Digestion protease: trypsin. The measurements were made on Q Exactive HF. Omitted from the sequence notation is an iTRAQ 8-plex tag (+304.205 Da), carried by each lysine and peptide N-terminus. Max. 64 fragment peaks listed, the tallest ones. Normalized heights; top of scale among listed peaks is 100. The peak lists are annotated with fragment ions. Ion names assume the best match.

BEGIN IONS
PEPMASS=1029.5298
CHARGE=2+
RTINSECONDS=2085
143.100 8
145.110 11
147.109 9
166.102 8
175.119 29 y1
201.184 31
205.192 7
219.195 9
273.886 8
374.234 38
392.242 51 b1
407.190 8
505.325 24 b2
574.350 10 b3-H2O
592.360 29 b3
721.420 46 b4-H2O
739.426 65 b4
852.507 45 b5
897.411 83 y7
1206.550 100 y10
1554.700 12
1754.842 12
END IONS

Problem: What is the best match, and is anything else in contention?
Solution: SISFIPPDGEYELMR - confident, 99%

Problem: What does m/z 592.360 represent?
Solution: m/z 592.360 is assigned as b3, that is, the first 3 residues (SIS), charge 1+.

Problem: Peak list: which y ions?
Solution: y1, y7 and y10.

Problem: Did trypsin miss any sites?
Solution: It has none.

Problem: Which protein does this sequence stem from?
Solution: Adaptor related protein complex 2 subunit mu 1a (A0A3Q1F1H4), residues 269 to 283 (not unique: other genes encoding it, 2).